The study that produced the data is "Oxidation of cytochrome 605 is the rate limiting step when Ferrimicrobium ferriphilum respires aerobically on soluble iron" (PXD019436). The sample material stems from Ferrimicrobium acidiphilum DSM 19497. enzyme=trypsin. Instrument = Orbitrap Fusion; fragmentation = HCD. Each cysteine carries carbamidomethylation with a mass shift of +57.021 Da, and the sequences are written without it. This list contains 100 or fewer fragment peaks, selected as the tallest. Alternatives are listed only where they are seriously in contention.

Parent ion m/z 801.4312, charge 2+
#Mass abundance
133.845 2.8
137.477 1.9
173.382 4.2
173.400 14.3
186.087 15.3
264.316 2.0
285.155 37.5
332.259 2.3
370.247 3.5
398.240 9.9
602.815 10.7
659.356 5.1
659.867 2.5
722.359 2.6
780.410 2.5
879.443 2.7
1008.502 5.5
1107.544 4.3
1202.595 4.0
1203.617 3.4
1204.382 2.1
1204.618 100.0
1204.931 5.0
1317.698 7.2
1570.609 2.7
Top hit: GQVIPVEVTIFEDR
Probability: 90%
Chemical formula: C72H116N18O23
Error: +1.1 ppm
Matched intensity: 77%
Bonds covered: 4 of 13
Taxon: Ferrimicrobium acidiphilum
Residues whose order the peaks leave open: G1-Q2, P5-V6, E7-R14
Interpreted peaks:
y10 1204.62
b3 285.16
b2 186.09
y10++ 602.82
b4 398.24
y11 1317.70
y8 1008.50
y11++ 659.36
a4 370.25